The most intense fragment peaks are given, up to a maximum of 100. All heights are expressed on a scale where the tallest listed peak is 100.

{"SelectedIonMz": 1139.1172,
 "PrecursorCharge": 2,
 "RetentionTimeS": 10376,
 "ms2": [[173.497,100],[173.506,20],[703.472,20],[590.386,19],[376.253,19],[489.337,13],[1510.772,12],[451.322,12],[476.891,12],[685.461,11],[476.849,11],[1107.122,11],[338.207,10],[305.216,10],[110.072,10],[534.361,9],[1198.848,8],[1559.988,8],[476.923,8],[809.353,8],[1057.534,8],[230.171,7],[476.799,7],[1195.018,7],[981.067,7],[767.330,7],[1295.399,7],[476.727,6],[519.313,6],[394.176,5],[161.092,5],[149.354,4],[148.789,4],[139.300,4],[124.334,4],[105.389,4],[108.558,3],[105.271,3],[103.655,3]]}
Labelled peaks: y1 +K(+304.21) = 451.32; b1 +(+304.21)-A = 376.25; b2 +L = 489.34; b3 +T = 590.39; b4 +L = 703.47; y2-CH4SO = 534.36; y11-CH4SO = 1510.77; b4-H2O = 685.46; precursor-CH4SO(2+) = 1107.12; intact tag = 305.22
Putative peptide: (+304.21)-ALTLPGSSENEYIM(+15.99)K(+304.21) (probable)
PTMs: a TMTpro tag on the N-terminus, oxidation on M14 and a TMTpro tag on K15
Precursor neutral mass: 2276.220 Da
Stretches of unproven order: P5-M14

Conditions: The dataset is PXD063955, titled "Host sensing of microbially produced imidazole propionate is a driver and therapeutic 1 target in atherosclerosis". Source species: Mus musculus. Protein cleavage by trypsin. Recorded with HCD fragmentation (instrument: Orbitrap Fusion).